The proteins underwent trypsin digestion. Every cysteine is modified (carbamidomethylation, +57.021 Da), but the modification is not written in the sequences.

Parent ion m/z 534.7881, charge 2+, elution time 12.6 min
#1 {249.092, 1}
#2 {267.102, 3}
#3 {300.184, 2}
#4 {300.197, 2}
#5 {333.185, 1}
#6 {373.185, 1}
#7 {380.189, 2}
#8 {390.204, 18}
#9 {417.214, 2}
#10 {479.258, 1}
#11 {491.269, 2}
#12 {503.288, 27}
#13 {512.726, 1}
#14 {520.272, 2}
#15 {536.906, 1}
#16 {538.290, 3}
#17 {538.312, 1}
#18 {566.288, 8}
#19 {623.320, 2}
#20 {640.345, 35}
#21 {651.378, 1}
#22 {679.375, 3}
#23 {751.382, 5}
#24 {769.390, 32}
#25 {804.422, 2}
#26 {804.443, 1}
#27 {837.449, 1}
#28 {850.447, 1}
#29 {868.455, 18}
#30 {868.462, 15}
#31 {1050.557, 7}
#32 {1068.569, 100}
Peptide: SLVEHLGTGR
Estimated probability: 99%
Calculated monoisotopic mass: 1067.5724 Da
Error: -10.0 ppm
Share of listed intensity explained: 86%
Stretches of unproven order: G9-R10
Assigned peaks: 300.20 (b3) | 333.19 (y3) | 373.19 (y4-NH3) | 380.19 (int. EHL) | 390.20 (y4) | 479.26 (int. LVEH) | 491.27 (y9^2) | 503.29 (y5) | 538.29 (a5) | 566.29 (b5) | 623.32 (y6-NH3) | 640.35 (y6) | 651.38 (a6) | 679.38 (b6) | 751.38 (y7-H2O) | 769.39 (y7) | 837.45 (b8) | 850.45 (y8-H2O) | 868.46 (y8) | 1068.57 (precursor)